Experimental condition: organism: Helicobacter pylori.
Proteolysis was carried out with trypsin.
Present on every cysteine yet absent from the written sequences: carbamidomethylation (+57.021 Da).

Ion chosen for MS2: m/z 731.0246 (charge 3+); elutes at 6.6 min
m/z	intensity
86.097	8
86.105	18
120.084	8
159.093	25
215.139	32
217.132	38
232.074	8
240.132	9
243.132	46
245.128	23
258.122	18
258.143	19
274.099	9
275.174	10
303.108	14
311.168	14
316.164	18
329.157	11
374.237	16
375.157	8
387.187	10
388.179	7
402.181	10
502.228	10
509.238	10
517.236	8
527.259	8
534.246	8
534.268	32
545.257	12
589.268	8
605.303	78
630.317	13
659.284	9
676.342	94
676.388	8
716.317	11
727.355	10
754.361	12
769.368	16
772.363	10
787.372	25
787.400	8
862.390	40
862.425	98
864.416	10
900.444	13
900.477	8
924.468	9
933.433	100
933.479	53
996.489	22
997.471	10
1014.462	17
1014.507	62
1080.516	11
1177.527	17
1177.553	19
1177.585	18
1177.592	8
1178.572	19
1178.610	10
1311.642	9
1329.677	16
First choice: IELGTDTGLNPFAWAACVQK
ID confidence: 0.99
Other possibilities: n/a
Modified residues: only the fixed ones
Backbone bonds with an ion: 12 of 19
Source protein: Type IV secretion system protein CagE (cagE, Q48252)
Stretches of unproven order: I1-E2, L3-G8, Q19-K20
Peak assignments: imm L/I = 86.097, imm F = 120.084, imm W = 159.093, a2 = 215.139, int(PF-CO) = 217.132, int(AC) = 232.074, b2 = 243.132, int(PF) = 245.128, int(AW) = 258.122, y2-NH3 = 258.143, y2 = 275.174, int(PFA) = 316.164, y3 = 374.237, int(LGTD) = 387.187, int(AACV) = 402.181, y4-NH3 = 517.236, y4 = 534.268, y5 = 605.303, y6 = 676.342, b8-H2O = 769.368, b8 = 787.372, y7 = 862.425, b9 = 900.477, y8 = 933.479, b10-H2O = 996.489, b10-NH3 = 997.471, b10 = 1014.507, y9 = 1080.516, y10 = 1177.585, b13-H2O = 1311.642, b13 = 1329.677